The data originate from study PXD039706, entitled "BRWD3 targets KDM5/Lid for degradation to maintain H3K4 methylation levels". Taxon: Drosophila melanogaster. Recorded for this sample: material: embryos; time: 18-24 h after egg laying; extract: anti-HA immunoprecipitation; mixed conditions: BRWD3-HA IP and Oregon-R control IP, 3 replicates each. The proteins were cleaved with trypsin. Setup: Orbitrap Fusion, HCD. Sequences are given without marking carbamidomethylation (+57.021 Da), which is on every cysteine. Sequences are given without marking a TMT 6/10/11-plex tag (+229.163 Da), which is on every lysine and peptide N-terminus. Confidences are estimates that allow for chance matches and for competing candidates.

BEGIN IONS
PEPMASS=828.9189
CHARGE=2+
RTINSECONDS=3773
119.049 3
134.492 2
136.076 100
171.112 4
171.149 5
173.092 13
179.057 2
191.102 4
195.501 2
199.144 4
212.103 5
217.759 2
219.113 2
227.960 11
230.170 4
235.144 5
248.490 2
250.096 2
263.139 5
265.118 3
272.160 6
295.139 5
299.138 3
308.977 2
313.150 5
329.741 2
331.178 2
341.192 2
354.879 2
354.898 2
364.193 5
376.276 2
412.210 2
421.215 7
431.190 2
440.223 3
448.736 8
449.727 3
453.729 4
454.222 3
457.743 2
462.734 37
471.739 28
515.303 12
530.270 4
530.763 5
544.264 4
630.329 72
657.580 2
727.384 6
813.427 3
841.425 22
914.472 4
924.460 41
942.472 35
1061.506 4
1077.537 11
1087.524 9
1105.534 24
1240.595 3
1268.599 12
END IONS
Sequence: LGDDPNTYYVVAT
Est. probability: 99%
PTMs: only the fixed ones | Calculated monoisotopic mass: 1655.8246 Da | Precursor error: -0.8 ppm | Intensity explained: 71% | Specificity: one end was not made by the enzyme | Stretches of unproven order: L1-D3, A12-T13
Matched peaks: 191.102 (y2); 515.303 (b3); 630.329 (b4); 727.384 (b5); 841.425 (b6); 942.472 (b7); 1105.534 (b8); 1268.599 (b9); 173.092 (y2-18); 272.160 (y3-18); 924.460 (b7-18); 1087.524 (b8-18); 813.427 (a6); 914.472 (a7); 1077.537 (a8); 171.112 (int VA); 171.149 (int VV-28); 199.144 (int VV); 212.103 (int PN); 235.144 (int YV-28); 263.139 (int YV); 265.118 (int TY); 295.139 (int PNT-18); 313.150 (int PNT); 136.076 (imm(Y)); 230.170 (cleaved tag)